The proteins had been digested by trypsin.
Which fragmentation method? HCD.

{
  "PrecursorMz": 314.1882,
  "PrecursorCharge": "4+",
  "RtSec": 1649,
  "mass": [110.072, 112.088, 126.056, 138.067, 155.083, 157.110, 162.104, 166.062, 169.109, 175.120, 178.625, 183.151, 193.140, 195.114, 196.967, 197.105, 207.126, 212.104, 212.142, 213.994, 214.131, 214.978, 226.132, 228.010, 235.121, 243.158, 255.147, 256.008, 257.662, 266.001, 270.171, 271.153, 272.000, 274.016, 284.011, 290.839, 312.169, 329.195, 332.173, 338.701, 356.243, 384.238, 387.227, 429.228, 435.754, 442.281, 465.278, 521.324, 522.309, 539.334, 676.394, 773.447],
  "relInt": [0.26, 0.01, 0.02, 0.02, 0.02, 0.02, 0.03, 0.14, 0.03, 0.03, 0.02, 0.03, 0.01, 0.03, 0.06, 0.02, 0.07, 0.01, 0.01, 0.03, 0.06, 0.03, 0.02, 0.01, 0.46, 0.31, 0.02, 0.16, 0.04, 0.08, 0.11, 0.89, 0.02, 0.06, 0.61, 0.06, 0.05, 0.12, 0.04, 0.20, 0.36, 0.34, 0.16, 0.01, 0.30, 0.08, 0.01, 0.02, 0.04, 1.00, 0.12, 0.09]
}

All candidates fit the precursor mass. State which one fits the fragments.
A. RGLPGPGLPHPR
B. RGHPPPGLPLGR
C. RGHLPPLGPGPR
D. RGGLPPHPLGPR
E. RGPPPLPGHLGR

Option D.

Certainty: 0.99
What each peak is: {"H immonium": 110.072, "R-NH3 immonium": 112.088, "internal GP": 155.083, "y1-H2O": 157.110, "y1": 175.120, "internal PP": 195.114, "b2-NH3": 197.105, "internal PH-CO": 207.126, "b2": 214.131, "internal PH": 235.121, "a3": 243.158, "y2-NH3": 255.147, "y5^2": 270.171, "b3": 271.153, "y8^3": 290.839, "y3-NH3": 312.169, "y3": 329.195, "internal PPH": 332.173, "y6^2": 338.701, "a4": 356.243, "b4": 384.238, "y7^2": 387.227, "internal PPHP": 429.228, "y8^2": 435.754, "y4": 442.281, "y5-NH3": 522.309, "y5": 539.334, "y6": 676.394, "y7": 773.447}